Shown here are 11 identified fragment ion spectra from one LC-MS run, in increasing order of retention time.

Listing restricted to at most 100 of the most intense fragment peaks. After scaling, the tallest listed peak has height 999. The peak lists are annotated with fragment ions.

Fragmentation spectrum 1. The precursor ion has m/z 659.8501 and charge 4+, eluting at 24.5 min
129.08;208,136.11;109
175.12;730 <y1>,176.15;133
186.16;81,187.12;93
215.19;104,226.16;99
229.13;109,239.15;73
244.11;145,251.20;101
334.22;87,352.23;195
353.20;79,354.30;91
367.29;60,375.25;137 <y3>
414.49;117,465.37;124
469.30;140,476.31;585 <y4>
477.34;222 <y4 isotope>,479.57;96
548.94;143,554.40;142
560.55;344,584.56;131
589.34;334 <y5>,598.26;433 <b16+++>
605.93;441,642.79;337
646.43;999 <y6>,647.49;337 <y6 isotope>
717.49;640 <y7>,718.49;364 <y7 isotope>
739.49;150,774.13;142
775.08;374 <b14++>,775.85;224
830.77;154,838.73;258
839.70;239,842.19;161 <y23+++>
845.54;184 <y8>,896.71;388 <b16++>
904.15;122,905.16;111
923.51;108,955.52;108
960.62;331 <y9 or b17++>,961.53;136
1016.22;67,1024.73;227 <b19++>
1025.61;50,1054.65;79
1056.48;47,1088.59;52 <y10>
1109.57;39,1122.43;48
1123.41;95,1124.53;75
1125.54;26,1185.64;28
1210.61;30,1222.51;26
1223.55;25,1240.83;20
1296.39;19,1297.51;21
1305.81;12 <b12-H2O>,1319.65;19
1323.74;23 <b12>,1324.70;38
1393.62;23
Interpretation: LPSDRPSNKVQTPQQDQAGITSIR (near certain)

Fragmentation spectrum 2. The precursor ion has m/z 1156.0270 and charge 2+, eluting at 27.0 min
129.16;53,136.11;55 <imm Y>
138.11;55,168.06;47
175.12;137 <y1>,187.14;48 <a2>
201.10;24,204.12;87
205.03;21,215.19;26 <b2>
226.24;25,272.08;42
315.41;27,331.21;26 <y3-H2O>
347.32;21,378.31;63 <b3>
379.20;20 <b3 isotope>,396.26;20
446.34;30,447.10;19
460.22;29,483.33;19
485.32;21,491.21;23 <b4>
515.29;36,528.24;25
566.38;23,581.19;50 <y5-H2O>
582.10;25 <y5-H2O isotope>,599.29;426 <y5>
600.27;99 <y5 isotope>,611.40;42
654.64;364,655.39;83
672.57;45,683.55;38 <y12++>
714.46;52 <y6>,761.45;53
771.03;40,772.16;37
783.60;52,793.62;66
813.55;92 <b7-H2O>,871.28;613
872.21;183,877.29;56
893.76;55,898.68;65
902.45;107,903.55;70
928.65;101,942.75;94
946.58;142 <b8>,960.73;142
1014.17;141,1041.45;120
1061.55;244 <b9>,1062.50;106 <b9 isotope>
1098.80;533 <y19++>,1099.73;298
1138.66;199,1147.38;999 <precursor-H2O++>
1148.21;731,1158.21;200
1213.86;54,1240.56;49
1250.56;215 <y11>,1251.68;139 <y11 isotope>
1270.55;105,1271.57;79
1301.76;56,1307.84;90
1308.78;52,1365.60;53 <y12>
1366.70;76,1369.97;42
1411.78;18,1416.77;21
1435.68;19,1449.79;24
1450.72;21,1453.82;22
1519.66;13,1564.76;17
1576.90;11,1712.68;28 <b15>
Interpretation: DVYLSPRDDGYSTKDSYSSR (very likely)

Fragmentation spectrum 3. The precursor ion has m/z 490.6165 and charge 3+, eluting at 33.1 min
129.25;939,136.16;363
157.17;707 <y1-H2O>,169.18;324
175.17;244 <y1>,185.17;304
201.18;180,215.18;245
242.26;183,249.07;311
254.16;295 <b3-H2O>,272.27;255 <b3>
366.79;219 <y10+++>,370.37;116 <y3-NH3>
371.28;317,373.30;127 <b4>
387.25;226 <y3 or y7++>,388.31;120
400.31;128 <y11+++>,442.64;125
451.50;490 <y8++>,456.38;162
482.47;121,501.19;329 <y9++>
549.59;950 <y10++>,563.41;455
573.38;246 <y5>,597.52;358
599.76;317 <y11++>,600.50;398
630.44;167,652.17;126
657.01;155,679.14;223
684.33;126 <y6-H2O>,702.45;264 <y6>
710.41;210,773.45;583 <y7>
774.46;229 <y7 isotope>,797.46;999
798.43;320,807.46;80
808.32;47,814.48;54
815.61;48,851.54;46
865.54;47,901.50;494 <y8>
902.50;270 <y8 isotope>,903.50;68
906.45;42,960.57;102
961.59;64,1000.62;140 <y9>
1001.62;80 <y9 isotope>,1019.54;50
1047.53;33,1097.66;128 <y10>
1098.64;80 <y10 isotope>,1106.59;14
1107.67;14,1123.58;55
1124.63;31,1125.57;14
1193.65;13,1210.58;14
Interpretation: ASLTPVKAEADLVR (near certain)

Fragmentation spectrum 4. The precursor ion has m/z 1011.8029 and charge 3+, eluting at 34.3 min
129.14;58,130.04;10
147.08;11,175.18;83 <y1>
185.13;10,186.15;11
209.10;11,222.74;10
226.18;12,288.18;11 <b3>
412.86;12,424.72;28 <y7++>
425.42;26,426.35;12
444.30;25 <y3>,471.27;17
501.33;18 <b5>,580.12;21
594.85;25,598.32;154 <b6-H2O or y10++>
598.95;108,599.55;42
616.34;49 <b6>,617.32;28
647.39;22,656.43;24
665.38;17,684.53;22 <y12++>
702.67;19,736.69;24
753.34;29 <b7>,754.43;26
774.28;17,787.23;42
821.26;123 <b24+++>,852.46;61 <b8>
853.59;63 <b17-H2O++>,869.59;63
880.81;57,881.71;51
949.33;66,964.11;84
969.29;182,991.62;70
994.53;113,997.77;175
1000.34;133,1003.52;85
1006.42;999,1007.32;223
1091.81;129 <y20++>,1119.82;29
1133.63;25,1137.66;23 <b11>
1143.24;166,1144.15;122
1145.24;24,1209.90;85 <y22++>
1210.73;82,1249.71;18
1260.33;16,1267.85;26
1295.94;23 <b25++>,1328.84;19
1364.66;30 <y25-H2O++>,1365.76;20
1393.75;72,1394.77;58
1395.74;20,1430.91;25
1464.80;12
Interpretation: EGTGRDHVPSTPTSPFGDSMESSTELRR (very likely)

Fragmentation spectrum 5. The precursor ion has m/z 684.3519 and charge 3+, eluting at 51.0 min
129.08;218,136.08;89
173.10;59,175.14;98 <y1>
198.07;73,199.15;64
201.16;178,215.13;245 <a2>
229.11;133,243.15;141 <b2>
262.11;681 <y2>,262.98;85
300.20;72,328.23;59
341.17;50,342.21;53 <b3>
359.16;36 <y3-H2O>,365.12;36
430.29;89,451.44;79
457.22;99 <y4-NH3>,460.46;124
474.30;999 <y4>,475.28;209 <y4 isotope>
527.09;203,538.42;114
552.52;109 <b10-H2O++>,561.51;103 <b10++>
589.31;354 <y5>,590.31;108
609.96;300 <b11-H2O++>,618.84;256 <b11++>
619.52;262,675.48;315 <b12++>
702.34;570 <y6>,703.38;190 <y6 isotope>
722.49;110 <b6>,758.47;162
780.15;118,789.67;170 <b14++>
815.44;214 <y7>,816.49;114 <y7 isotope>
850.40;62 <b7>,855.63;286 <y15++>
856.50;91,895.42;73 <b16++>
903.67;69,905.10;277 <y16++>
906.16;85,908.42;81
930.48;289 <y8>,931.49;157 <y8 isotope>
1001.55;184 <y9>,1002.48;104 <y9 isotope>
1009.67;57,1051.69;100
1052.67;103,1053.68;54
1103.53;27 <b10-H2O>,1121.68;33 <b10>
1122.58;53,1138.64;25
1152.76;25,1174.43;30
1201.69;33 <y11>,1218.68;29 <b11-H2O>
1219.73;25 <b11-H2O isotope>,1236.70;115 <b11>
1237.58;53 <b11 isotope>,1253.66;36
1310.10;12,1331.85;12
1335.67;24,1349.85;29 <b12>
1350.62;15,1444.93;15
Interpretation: EIVHQDKSLADILDPDSR (near certain)

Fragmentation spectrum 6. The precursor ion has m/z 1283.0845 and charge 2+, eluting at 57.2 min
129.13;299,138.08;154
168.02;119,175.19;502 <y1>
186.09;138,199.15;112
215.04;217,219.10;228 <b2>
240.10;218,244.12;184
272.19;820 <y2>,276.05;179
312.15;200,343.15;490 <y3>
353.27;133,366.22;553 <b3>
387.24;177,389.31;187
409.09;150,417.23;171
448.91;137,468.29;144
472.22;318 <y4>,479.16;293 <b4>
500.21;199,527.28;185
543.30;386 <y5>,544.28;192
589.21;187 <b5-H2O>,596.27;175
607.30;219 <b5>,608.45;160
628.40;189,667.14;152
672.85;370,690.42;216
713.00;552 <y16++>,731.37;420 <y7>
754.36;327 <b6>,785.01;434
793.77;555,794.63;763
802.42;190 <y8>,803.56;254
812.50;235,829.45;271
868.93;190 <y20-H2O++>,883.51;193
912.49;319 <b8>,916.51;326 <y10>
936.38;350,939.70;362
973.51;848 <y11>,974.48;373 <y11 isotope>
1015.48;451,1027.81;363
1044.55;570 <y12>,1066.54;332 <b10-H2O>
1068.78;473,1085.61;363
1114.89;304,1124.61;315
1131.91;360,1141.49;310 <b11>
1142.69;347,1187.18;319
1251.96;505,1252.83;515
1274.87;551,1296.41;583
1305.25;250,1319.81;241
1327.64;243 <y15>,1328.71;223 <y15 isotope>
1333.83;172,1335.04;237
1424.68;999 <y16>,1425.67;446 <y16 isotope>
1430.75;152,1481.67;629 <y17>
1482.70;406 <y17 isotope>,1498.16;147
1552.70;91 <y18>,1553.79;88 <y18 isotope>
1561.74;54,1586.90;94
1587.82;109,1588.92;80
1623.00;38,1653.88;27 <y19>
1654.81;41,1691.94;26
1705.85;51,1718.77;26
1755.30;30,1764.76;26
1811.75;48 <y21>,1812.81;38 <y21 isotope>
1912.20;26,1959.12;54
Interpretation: SMFLQM[Oxidation]GTTAGPPGEAGGGAGMAEAPR (near certain)

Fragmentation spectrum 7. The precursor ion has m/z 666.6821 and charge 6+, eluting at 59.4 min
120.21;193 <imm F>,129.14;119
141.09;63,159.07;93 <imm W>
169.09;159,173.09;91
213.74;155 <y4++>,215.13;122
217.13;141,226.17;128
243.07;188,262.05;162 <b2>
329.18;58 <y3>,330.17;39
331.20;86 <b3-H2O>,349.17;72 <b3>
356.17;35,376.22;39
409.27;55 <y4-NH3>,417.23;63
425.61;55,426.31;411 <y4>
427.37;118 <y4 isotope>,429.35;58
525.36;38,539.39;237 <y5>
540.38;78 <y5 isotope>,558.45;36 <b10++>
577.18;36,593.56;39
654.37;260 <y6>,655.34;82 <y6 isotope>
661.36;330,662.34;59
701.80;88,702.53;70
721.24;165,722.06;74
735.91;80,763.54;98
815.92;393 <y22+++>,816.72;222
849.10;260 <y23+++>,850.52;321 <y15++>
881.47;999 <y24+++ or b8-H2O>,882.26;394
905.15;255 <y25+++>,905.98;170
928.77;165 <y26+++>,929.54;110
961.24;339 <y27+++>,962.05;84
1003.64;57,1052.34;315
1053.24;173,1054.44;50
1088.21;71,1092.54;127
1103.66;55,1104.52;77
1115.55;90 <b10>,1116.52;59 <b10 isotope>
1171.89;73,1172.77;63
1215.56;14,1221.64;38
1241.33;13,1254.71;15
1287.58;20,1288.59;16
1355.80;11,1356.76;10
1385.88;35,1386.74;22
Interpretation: FNSLPKPDSEPAAPVGYKRPGSSRPASWTLFDLPGPR (very likely)

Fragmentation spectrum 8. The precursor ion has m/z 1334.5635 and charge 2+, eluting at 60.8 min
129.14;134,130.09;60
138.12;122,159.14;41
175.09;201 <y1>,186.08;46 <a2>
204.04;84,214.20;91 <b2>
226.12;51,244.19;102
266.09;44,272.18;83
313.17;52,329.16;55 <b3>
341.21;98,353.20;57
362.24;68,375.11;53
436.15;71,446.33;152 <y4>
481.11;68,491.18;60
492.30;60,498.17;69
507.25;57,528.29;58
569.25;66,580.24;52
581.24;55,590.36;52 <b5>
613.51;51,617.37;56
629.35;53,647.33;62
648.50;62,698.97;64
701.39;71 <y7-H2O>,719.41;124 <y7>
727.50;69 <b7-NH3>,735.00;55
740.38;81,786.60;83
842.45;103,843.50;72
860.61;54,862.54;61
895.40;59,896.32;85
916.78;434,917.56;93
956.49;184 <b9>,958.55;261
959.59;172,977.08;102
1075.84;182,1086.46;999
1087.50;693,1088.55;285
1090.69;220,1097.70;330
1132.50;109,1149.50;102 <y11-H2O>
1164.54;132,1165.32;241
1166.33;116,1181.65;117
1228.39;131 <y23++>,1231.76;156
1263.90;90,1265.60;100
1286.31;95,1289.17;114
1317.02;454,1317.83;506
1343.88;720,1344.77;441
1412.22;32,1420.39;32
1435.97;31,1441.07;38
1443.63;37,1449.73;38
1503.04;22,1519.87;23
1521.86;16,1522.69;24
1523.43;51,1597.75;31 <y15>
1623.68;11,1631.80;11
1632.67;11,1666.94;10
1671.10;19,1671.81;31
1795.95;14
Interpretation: GRDNFPGPDDFGPEEGFDASDEAAR (very likely)

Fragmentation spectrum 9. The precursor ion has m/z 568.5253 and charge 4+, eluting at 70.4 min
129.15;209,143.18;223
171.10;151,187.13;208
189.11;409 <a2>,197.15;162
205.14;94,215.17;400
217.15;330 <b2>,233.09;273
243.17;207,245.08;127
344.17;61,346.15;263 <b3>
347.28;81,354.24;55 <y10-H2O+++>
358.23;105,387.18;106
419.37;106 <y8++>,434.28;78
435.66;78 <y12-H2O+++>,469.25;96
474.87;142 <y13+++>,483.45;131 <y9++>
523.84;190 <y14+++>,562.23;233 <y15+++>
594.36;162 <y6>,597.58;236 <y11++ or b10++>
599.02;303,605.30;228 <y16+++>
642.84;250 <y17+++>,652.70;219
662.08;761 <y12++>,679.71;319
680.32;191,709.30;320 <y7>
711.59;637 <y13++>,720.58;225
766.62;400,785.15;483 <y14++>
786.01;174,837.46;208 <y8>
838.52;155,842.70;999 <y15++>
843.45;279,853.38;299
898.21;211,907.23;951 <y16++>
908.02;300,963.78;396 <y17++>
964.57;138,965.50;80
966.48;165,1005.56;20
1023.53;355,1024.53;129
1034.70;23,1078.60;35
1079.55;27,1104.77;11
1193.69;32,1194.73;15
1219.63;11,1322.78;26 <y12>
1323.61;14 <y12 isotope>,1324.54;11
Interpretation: LCELEDFVEDLKKDSSSTGR (near certain)

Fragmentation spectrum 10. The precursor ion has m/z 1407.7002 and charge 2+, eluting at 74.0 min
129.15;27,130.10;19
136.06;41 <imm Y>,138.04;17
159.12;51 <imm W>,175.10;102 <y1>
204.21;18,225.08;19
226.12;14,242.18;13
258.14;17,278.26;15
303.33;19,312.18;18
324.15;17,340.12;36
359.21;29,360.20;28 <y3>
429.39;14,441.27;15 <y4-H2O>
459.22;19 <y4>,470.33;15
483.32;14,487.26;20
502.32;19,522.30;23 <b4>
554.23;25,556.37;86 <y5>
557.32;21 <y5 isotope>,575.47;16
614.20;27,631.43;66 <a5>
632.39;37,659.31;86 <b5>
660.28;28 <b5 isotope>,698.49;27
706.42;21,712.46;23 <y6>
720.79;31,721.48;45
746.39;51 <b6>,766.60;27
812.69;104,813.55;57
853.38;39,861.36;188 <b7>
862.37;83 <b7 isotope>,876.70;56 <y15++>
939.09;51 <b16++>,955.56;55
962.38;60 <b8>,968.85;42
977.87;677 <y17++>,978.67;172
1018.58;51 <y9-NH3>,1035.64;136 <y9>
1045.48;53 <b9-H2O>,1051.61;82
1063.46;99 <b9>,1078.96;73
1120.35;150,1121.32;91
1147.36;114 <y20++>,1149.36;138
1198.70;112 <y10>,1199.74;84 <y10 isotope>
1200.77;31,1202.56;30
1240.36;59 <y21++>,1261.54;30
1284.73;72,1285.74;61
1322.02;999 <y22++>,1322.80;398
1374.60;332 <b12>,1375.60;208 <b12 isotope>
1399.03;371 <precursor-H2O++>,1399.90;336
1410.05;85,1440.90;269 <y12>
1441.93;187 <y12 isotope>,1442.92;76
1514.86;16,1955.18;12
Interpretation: GDYWHSDTTPVDLEYPLLRPVGQR (near certain)

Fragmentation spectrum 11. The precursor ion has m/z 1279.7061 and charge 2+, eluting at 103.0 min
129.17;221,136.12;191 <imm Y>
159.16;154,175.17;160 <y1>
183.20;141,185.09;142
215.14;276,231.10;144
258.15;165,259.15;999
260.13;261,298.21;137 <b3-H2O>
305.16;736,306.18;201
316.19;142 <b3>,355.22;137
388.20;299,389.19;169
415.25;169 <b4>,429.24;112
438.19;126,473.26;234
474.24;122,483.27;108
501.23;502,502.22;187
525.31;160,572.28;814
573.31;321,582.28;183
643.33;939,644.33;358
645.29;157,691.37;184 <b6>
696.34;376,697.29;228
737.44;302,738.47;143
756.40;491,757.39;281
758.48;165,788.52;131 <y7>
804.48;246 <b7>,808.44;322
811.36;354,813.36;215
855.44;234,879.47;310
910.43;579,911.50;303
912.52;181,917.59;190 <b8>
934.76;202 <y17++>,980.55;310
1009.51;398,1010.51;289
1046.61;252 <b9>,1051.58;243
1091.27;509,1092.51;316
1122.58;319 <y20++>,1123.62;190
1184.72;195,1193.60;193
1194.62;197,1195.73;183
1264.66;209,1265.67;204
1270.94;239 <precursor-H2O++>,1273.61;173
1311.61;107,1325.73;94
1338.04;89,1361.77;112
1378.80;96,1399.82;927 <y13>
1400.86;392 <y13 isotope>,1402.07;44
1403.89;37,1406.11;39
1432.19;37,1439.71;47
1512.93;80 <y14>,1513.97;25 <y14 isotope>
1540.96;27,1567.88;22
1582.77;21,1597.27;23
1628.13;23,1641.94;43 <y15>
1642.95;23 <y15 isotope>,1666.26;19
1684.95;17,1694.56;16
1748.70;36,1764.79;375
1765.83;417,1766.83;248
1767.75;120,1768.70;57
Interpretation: EDAVLYLLEIPKGETVTILAQSR (very likely)

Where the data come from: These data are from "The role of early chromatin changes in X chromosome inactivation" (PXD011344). The analysed material came from Mus musculus. The sample: strain: TX1072 female embryonic stem cell line or derived clone; material: embryonic stem cell nuclear extract; extract: anti-FLAG immunoprecipitation, on-bead digest. Protein digestion was performed with trypsin. Instrument and fragmentation method: Orbitrap Fusion, HCD. The fragment scans are low resolution (about ±0.5 m/z).